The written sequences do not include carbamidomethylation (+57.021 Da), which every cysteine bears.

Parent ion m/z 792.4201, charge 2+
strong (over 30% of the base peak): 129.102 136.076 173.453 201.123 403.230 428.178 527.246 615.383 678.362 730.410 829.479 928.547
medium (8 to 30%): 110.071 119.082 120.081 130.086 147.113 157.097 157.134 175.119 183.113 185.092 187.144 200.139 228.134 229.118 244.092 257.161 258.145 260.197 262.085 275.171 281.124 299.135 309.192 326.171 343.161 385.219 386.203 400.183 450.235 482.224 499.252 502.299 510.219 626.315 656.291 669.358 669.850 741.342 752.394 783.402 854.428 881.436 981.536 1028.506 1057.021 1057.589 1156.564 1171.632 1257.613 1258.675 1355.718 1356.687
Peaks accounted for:
678.362 → y12++
829.479 → y7
201.123 → a2
428.178 → internal PSNE
928.547 → y8
730.410 → y6
129.102 → y1-H2O
527.246 → b5
615.383 → y5
403.230 → y3
147.113 → y1
386.203 → y3-NH3
1171.632 → y10
185.092 → internal PS
502.299 → y4
1258.675 → y11
200.139 → internal VQ-CO
1057.589 → y9
228.134 → internal VQ
299.135 → internal PSN
258.145 → y2-NH3
385.219 → y3-H2O
157.097 → internal PS-CO
1355.718 → y12
275.171 → y2
281.124 → internal PSN-H2O
626.315 → internal PSNEVV
229.118 → b2
669.850 → y12-NH3++
130.086 → y1-NH3
326.171 → b3
244.092 → internal NE
510.219 → b5-NH3
343.161 → internal NEV
499.252 → a5
656.291 → b6
854.428 → b8
669.358 → y12-H2O++
257.161 → y2-H2O
Sequence: DLPSNEVVDLVQQK, probability 99%
Mods: none; Theoretical neutral mass: 1582.8203 Da; Precursor error: +3.4 ppm; Matched intensity: 72%; Bond coverage: 12 of 13; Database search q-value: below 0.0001; Source protein: Replicative DNA helicase (SMUL_2232, A0AA86E099); Location: 121-134; Species: Sulfurospirillum multivorans; Order taken from the database: D1-L2

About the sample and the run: Species listed for the study: Sulfurospirillum multivorans and Sulfurospirillum cavolei NBRC 109482. Conditions of this sample: material: cells; extract: crude extract, short SDS gel cleanup. Cleaved with trypsin. For these measurements the instrument was Orbitrap Fusion and fragmentation was done by HCD.